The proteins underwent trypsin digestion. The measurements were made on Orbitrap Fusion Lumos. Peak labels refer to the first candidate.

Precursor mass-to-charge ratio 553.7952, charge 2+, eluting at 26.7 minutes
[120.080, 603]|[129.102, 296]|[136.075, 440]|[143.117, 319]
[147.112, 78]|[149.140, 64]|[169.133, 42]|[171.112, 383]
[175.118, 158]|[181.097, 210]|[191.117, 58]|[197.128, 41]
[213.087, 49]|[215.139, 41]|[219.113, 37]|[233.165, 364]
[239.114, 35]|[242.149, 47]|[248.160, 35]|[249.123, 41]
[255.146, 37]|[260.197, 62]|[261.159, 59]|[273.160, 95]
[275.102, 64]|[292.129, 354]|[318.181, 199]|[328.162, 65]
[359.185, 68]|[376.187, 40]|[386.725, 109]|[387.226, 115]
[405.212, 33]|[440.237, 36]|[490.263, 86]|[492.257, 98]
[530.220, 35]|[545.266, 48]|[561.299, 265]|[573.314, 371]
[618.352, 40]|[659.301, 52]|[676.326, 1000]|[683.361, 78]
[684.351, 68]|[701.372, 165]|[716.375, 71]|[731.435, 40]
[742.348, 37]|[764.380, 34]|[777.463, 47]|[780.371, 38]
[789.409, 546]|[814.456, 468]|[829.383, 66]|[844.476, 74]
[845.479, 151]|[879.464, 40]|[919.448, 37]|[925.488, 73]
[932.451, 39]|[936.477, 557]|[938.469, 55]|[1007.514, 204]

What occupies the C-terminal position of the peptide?
That is lysine (K).

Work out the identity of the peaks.
y6 at 676.326, imm(F) at 120.080, y8 at 936.477, y7 at 789.409, b2 at 171.112, int. FI-CO at 233.165, a2 at 143.117, y1-H2O at 129.102, y5 at 561.299, y9 at 1007.514, b3 at 318.181, y4 at 490.263, y1 at 147.112, int. FI at 261.159, int. AF-CO at 191.117, y6-NH3 at 659.301, int. FID at 376.187, int. AF at 219.113, y8-NH3 at 919.448, y2 at 248.160

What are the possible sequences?
VAFIDANQTK
ID confidence: 99%